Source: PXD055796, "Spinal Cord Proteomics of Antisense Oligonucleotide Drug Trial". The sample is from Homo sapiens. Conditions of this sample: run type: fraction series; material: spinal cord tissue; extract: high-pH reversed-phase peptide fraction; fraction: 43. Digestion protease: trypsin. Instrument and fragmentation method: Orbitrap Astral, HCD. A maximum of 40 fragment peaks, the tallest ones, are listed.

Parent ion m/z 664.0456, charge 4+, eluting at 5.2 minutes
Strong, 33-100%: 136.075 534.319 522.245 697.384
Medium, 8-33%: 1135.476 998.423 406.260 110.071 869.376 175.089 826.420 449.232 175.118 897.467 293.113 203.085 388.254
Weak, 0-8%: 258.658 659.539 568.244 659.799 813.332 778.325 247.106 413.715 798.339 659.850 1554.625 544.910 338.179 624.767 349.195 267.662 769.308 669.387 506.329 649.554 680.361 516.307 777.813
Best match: [TMTpro]-TQYEAMASSNMHEAEEW[Oxidation]YR (99%)
Mods: a TMTpro tag on the N-terminus and oxidation on W17; Calculated monoisotopic mass: 2652.1545 Da; Explained intensity: 85%; Source protein: Glial fibrillary acidic protein (GFAP, P14136); Protein's organism: Homo sapiens; Neutral mass: 2652.153 Da
Matched peaks: 110.071: imm H, 136.075: imm Y, 175.089: internal-AM-CO, 175.118: y1, 203.085: internal-AM, 293.113: internal-YE, 338.179: y2, 406.260: b1, 506.329: a2, 516.307: b2-H2O, 522.245: y3-H2O, 534.319: b2, 568.244: y8++, 659.539: p-H2O++++, 669.387: a3, 680.361: b3-NH3, 697.384: b3, 769.308: y12-NH3++, 777.813: y12++, 798.339: y5, 813.332: y13++, 826.420: b4, 869.376: y6, 897.467: b5, 998.423: y7, 1135.476: y8, 1554.625: y12